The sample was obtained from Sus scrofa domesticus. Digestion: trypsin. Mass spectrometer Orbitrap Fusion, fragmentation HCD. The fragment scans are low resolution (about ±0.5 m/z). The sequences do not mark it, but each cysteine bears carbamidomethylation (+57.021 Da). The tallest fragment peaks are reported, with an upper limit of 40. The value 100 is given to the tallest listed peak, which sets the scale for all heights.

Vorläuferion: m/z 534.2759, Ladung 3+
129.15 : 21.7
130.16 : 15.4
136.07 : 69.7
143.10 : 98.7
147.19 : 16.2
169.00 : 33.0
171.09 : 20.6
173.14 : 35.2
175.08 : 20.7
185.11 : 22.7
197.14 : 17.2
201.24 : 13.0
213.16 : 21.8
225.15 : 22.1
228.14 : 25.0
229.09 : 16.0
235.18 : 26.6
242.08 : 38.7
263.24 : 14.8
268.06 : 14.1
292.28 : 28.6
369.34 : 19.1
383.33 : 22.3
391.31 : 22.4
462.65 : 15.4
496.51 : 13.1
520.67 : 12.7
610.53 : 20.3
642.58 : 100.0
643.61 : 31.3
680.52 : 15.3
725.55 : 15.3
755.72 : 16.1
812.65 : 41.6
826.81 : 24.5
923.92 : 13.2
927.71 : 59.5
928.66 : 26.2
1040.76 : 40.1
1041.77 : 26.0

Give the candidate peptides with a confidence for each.
1) GLGAYVIDSDQLGHR (prob. 99%)

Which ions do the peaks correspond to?
136.07 imm Y
143.10 a2
171.09 b2
175.08 y1
228.14 b3
242.08 y4^2
369.34 y3
496.51 b10^2
610.53 y5
725.55 y6
812.65 y7
927.71 y8
928.66 y8 isotope
1040.76 y9
1041.77 y9 isotope

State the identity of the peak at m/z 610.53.
At m/z 610.53: y5, corresponding to the last 5 residues (QLGHR), charge 1+.